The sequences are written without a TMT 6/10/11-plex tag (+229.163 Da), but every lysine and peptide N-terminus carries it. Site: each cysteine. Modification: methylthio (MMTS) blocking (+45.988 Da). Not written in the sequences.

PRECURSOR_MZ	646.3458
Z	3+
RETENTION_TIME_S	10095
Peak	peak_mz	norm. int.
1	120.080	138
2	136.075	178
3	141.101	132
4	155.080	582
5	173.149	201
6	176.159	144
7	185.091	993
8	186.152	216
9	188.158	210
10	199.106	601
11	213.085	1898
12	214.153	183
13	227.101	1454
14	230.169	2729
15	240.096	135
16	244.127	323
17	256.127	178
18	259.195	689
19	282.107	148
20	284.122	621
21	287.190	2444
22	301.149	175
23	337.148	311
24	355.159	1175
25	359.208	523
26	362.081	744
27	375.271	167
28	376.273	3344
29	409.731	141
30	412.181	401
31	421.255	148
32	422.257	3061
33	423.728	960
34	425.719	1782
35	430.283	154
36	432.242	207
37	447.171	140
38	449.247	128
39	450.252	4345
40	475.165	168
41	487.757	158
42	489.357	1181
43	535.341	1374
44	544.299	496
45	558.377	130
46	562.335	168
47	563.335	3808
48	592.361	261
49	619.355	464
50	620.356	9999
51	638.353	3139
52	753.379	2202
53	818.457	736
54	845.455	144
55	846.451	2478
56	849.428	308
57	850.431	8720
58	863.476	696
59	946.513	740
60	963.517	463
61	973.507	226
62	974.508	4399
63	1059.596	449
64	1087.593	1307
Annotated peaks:
y1: 376.273
y2: 489.357
y3: 638.353
y4: 753.379
y5: 850.431
y5(2+): 425.719
y6: 963.517
b1: 287.190
b2: 450.252
b3: 563.335
b4: 620.356
b6: 846.451
b7: 974.508
b8: 1087.593
b2-18: 432.242
a1: 259.195
a2: 422.257
a3: 535.341
a4: 592.361
a6: 818.457
a7: 946.513
a8: 1059.596
int. GP: 155.080
int. PD-28: 185.091
int. PE-28: 199.106
int. PD: 213.085
int. PE: 227.101
int. GPE: 284.122
int. PEQ-18: 337.148
int. PEQ: 355.159
int. PDC: 362.081
int. GPEQ: 412.181
int. LPDC: 475.165
immonium Y: 136.075
cleaved tag: 230.169
Candidates:
  GYLGPEQLPDCLK (confidence 99%)
Bond coverage: 11 of 12
Order not fixed by the main ion series: P5-E6

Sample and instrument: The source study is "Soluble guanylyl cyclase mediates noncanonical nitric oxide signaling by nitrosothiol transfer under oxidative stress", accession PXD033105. Organisms in this study: Mus musculus and Rattus norvegicus. The protease here was trypsin. What were the spectra measured on? Q Exactive HF.